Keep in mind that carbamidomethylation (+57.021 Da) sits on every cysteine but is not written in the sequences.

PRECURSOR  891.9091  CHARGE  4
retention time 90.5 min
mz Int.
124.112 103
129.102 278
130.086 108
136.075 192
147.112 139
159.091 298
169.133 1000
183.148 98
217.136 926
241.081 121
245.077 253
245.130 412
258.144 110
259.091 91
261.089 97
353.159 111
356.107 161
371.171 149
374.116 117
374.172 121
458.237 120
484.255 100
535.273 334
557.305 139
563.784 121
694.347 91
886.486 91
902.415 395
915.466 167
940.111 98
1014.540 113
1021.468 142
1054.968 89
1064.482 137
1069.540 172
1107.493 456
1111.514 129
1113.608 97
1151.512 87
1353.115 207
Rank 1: LMEEDELPSWIIKDDAEVERLTCEEEEEK (very likely)
Mods: only the fixed ones
Chemical formula: C151H238N36O59S2
Calculated monoisotopic mass: 3563.6171 Da
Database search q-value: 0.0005
Observed mass: 3563.607 Da
Peak identities: 129.102 (y1-H2O), 130.086 (y1-NH3), 147.112 (y1), 159.091 (imm(W)), 217.136 (a2), 241.081 (internal-EE-H2O), 245.077 (internal-ED), 245.130 (b2), 258.144 (y2-H2O), 259.091 (internal-EE), 261.089 (internal-ME), 353.159 (internal-PSW-H2O), 356.107 (internal-EED-H2O), 371.171 (internal-PSW), 374.116 (internal-EED), 374.172 (b3), 484.255 (internal-LPSW), 902.415 (y22+++), 940.111 (y23+++), 1021.468 (y25+++), 1054.968 (y17++), 1064.482 (y26+++), 1107.493 (y27+++), 1111.514 (y18++), 1353.115 (y22++)

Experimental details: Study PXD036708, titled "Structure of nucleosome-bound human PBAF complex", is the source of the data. Sampled organism(s): Homo sapiens. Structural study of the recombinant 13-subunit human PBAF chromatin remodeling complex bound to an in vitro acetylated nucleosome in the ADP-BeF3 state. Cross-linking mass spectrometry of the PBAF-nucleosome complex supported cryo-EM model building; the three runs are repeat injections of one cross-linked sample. The sample: strain: Expi293F; material: purified recombinant PBAF complex bound to acetylated nucleosome; treatment: DSS cross-linking with ADP-BeF3. The digest was prepared with trypsin. Fragmentation: HCD; instrument: Q Exactive.